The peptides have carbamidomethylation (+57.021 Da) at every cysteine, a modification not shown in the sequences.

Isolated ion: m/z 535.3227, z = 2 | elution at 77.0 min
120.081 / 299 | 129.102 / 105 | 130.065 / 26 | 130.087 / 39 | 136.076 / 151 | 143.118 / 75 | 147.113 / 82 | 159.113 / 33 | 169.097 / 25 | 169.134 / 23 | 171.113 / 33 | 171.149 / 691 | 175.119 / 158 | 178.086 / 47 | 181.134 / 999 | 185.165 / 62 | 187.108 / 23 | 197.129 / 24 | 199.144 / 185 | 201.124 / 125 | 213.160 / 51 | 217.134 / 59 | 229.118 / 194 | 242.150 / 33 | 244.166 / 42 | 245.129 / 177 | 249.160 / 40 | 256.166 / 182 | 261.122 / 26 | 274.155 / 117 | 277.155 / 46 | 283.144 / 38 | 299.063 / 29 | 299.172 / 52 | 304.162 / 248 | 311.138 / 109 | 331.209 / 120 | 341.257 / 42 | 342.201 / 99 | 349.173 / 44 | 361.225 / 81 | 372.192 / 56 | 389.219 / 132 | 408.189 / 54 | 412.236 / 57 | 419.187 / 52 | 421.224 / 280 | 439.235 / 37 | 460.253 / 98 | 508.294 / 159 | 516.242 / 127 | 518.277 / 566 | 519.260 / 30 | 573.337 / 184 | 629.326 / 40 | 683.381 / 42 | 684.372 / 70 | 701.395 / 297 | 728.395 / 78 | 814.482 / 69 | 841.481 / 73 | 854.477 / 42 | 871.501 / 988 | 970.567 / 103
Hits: {"VVGLQLEGVR": "confident"}
Modifications: none
Elemental formula: C47H84N14O14
Bond coverage: 8 of 9
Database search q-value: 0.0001
Source protein: Putative cuticle protein (BmorCPG20, C0H6E7)
Assigned peaks:
- b2-H2O+, 181.134
- y8+, 871.501
- a2+, 171.149
- y6+, 701.395
- b2+, 199.144
- y5+, 573.337
- b3+, 256.166
- y1+, 175.119
- y3+, 331.209
- y9+, 970.567
- y4+, 460.253
- int(GL-CO), 143.118
- y6-NH3+, 684.372
- y7+, 814.482
- int(GLQ), 299.172
- y6-H2O+, 683.381
- y8-NH3+, 854.477
- int(LQ), 242.150
- int(GL), 171.113

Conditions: This one is from Bombyx mori. Recorded for this sample: material: whole animal; time: egg, freshly laid (white); stage: egg. Proteins were cut into peptides with trypsin. The fragmentation method was HCD, and the measurements were made on Orbitrap Exploris 480.